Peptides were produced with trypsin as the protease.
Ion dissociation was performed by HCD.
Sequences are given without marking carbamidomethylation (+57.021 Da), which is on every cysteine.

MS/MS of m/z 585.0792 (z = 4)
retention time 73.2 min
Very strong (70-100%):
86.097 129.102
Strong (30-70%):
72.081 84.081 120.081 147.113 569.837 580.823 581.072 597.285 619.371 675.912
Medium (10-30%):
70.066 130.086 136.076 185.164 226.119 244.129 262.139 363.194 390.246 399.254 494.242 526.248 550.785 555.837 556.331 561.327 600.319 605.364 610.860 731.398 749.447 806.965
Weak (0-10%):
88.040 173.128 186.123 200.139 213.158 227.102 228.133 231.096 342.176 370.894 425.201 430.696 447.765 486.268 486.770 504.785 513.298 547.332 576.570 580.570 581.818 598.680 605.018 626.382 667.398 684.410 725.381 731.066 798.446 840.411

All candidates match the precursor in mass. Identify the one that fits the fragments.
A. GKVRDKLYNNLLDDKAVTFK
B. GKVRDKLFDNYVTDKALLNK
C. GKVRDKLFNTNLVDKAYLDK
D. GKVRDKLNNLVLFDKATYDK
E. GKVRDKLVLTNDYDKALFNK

D, sequence GKVRDKLNNLVLFDKATYDK. Matched b and y fragment ions: 6 for A, 6 for B, 7 for C, 21 for D and 6 for E.

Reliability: 99%
Matched peaks: 129.102 y1-H2O, 86.097 immonium L/I, 84.081 immonium K-NH3, 580.823 parent-NH3++++, 619.371 b11++, 120.081 immonium F, 569.837 b10++, 597.285 y5, 581.072 parent-NH3++++ isotope, 72.081 immonium V, 147.113 y1, 675.912 b12++, 130.086 y1-NH3, 136.076 immonium Y, 526.248 y4, 363.194 y6++, 806.965 b14++, 550.785 y9++, 262.139 y2, 561.327 b10-NH3++, 390.246 b7-H2O++, 185.164 int(LV-CO), 600.319 y10++, 610.860 b11-NH3++, 244.129 y2-H2O, 731.398 b19+++ isotope, 749.447 b13++, 494.242 y8++, 399.254 b7++, 513.298 b9++, 504.785 b9-NH3++, 425.201 y3, 580.570 parent-H2O++++, 213.158 int(LV), 840.411 y7, 228.133 int(LN), 447.765 b8-NH3++, 731.066 b19+++, 725.381 y6, 684.410 b6, 88.040 immonium D, 186.123 b2, 798.446 b14-NH3++, 342.176 int(LNN), 200.139 int(KA)